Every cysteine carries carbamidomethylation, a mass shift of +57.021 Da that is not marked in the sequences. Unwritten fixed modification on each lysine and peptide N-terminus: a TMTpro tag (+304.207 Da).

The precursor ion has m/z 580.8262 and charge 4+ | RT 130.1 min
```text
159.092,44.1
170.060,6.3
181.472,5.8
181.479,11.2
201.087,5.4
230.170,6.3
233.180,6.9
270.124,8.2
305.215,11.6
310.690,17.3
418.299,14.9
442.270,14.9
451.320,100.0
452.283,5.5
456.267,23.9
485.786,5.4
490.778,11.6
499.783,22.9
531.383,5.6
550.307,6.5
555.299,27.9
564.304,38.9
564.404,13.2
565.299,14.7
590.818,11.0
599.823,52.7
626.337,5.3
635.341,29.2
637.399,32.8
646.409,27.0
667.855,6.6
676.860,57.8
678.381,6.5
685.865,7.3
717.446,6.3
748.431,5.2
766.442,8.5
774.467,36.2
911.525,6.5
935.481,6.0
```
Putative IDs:
1. LIDAGHSEAATIAEWK (almost certain)
Matched intensity: 84%; Bond coverage: 14 of 15; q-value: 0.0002; Stretches of unproven order: I12-A13
What each peak is: imm W = 159.09, EA internal = 201.09, intact tag = 305.22, y2-NH3++ = 310.69, b1 = 418.30, y1 = 451.32, b6++ = 456.27, b7-H2O++ = 490.78, b7++ = 499.78, b2 = 531.38, b8-H2O++ = 555.30, b8++ = 564.30, b9-H2O++ = 590.82, b9++ = 599.82, b10-H2O++ = 626.34, b10++ = 635.34, y2 = 637.40, b3 = 646.41, b11-H2O++ = 676.86, b11++ = 685.87, b4 = 717.45, y3-H2O = 748.43, y3 = 766.44, b5 = 774.47, b6 = 911.53, b15++ = 935.48

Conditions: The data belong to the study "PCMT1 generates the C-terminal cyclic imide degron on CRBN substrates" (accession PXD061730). The study's record names Homo sapiens and Mus musculus. Sample conditions: run type: fraction series; material: hippocampus; tmt channels: wild type and Crbn knockout mice (4 each); fraction: 10. Peptides were generated by digestion with trypsin. The fragmentation method was HCD, and the measurements were made on Orbitrap Eclipse.